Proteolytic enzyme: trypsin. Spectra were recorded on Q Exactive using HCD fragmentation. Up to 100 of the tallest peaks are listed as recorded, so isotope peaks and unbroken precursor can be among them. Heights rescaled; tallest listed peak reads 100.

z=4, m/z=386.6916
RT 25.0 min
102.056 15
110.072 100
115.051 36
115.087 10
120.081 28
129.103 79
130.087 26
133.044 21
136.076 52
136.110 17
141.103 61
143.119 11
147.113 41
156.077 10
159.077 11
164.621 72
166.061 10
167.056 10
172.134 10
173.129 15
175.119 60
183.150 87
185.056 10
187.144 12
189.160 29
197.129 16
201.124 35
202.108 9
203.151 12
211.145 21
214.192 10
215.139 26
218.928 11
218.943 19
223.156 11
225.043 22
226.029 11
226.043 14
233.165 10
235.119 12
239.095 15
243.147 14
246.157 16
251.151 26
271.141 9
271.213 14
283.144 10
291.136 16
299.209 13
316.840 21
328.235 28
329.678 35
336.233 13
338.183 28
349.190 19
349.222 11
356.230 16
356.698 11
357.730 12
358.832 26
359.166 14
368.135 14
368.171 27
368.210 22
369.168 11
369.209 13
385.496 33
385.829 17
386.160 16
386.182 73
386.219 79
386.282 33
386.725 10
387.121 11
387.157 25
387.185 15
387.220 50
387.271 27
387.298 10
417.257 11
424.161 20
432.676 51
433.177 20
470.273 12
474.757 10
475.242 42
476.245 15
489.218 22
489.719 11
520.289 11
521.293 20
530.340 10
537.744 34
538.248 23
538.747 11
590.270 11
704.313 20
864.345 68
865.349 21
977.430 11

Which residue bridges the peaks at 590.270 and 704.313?
The match is asparagine (N): gap 114.043, residue mass 114.043.

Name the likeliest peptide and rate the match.
K[GG]INPIC[Carbamidomethyl]NDHYR (firm)

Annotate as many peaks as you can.
- H immonium, 110.07
- y6, 864.35
- y1, 175.12
- Y immonium, 136.08
- y6^2+, 432.68
- y3, 475.24
- y8^2+, 537.74
- a2, 328.24
- y2, 338.18
- y8^3+, 358.83
- y8^2+ 13C, 538.25
- y7^2+, 489.22
- C(cam) immonium, 133.04
- y6 13C, 865.35
- y6-NH3^2+, 424.16
- y5, 704.31
- y6^2+ 13C, 433.18
- b2, 356.23
- y3 13C, 476.25
- y8^3+ 13C, 359.17
- b3, 470.27
- y7^2+ 13C, 489.72
- y7, 977.43
- y8^2+ 13C2, 538.75
- y4, 590.27